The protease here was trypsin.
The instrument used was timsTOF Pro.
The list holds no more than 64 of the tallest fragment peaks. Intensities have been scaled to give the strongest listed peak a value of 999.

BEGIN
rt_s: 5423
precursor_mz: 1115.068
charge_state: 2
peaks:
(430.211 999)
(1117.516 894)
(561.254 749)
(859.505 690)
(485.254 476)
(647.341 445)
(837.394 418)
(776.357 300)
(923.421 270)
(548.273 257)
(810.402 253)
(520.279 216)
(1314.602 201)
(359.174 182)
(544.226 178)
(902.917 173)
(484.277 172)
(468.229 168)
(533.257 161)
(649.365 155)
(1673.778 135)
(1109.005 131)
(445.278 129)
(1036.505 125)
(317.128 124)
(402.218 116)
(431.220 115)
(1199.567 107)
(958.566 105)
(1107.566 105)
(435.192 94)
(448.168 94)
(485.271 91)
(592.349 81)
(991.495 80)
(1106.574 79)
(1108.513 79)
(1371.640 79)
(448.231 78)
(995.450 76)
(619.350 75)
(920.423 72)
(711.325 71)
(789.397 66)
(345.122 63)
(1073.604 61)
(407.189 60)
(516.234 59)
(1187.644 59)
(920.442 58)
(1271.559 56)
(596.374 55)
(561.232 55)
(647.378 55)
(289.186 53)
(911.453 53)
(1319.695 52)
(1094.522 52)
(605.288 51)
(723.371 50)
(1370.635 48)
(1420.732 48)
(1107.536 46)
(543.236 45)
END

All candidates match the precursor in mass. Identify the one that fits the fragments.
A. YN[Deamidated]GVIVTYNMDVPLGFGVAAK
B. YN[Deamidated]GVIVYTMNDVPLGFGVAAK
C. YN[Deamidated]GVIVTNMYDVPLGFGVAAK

Select B (YN[Deamidated]GVIVYTMNDVPLGFGVAAK). Count the b and y ions that match: 13 for A, 15 for B and 12 for C.

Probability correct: 0.95
Assignments: 859.51 -> y9+; 647.34 -> b6+; 548.27 -> b5+; 810.40 -> b7+; 520.28 -> a5+; 649.37 -> y7+; 445.28 -> y5+; 958.57 -> y10+; 435.19 -> b4+; 592.35 -> y6+; 1106.57 -> p-NH3++; 1371.64 -> b12+ M+1; 619.35 -> a6+; 1073.60 -> y11+; 1187.64 -> y12+; 1271.56 -> b11+; 289.19 -> y3+; 911.45 -> b8+; 1370.64 -> b12+